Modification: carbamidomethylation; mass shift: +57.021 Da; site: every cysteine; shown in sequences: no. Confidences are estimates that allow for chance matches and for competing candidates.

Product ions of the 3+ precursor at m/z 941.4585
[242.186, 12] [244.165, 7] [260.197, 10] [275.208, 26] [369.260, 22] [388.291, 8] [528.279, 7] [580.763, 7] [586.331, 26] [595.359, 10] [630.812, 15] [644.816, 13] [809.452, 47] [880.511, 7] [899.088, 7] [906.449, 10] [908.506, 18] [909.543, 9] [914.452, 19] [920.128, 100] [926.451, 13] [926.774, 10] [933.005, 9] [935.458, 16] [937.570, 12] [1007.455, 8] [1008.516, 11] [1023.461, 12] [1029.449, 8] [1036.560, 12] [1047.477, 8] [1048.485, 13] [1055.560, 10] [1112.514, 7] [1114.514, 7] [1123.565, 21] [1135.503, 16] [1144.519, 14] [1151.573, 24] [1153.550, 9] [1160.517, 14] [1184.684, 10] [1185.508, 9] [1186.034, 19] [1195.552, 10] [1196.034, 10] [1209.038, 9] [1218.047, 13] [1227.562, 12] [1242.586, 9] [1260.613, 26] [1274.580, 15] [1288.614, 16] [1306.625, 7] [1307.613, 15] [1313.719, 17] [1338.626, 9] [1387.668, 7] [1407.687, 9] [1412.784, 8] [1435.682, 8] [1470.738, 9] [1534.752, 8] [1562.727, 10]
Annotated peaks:
precursor-64^3 920.128
b_7 809.452
y_10 1260.613
y_2 275.208
b_3 369.260
y_9 1123.565
b_8 908.506
precursor-18^3 935.458
b_19-18^2 1135.503
y_10^2 630.812
b_21^2 1274.580
b_19^2 1144.519
b_20^2 1218.047
y_20^2 1227.562
internal-LK 242.186
y_8 1008.516
b_13 1562.727
b_5 595.359
b_9 1055.560
y_20-64^2 1195.552
b_20-18^2 1209.038
y_11 1407.687
b_22^2 1338.626
b_17^2 1029.449
y_3 388.291
y_16^2 1007.455
b_9^2 528.279
y_18^2 1114.514
Best hit: LVRPEVDVM(ox)CT(fo)AFHDNEETFLKK, 40% or LVRPEVDVM(ox)CTAFHDNEET(fo)FLKK, 30% or something unlisted, 30%
Same sequence; the site is what is uncertain.

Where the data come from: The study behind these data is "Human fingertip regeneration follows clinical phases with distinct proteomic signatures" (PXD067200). The biological source of the sample is Homo sapiens. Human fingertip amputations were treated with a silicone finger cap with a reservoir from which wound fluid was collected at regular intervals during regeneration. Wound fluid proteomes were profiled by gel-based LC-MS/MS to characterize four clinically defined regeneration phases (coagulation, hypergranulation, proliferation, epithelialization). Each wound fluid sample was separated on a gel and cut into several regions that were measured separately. Conditions of this sample: material: wound fluid; clinical group: fingertip amputation wound; treatment: silicone finger cap. Cleaved with trypsin. Instrument for these spectra: Q Exactive HF.